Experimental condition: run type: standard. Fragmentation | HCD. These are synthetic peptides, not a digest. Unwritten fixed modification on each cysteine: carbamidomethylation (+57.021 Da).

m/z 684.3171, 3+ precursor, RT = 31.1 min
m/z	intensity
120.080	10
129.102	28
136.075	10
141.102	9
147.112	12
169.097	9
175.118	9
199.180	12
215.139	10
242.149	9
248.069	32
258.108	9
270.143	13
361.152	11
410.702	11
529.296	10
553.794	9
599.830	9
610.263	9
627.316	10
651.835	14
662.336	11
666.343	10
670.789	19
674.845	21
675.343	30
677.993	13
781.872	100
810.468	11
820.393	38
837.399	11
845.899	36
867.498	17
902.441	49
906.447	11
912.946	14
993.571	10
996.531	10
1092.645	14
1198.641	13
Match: SCLQPSRECLPLTCSSR 0.90
Modifications: only the fixed ones | Formula: C81H139N27O29S3 | Precursor mass error: -4.8 ppm | Share of listed intensity explained: 45% | Residues whose order the peaks leave open: S1-C2, P5-L10, P11-L12, T13-S16
Ions assigned: 781.872: y13²⁺, 902.441: y15²⁺, 820.393: y7, 845.899: y14²⁺, 248.069: b2, 361.152: b3, 410.702: y7²⁺, 215.139: int(LT), 175.118: y1, 242.149: int(LQ), 610.263: y5